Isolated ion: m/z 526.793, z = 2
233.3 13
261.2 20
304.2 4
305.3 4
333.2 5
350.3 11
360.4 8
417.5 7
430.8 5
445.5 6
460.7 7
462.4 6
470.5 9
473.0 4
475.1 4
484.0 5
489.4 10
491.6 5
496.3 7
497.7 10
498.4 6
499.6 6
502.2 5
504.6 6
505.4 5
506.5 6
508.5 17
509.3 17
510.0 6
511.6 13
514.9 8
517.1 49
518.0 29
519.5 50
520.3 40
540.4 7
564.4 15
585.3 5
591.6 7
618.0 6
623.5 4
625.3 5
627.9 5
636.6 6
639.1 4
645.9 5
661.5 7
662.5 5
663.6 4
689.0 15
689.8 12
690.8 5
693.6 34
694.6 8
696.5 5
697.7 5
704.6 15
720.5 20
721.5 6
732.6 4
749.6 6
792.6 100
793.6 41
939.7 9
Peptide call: IFVEFLER - secure, 99%
Modifications: none; Calculated monoisotopic mass: 1051.5702 Da; Bond coverage: 6 of 7; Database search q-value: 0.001; Precursor neutral mass: 1051.571 Da; Stretches of unproven order: E7-R8
Peaks accounted for: 233.3 -> a2, 261.2 -> b2, 360.4 -> b3, 417.5 -> y3, 470.5 -> y7++, 489.4 -> b4, 564.4 -> y4, 636.6 -> b5, 693.6 -> y5, 694.6 -> y5 13C, 749.6 -> b6, 792.6 -> y6, 793.6 -> y6 13C, 939.7 -> y7

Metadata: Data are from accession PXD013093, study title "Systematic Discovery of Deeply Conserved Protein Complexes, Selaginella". The origin of the sample is Selaginella moellendorffii. Conditions of this sample: run type: fraction series; material: green tissue; extract: native protein extract, size exclusion chromatography; fraction: SEC fraction 12. The proteins underwent trypsin digestion. Measured on Orbitrap Fusion Lumos. The fragment scans are low resolution (about ±0.5 m/z).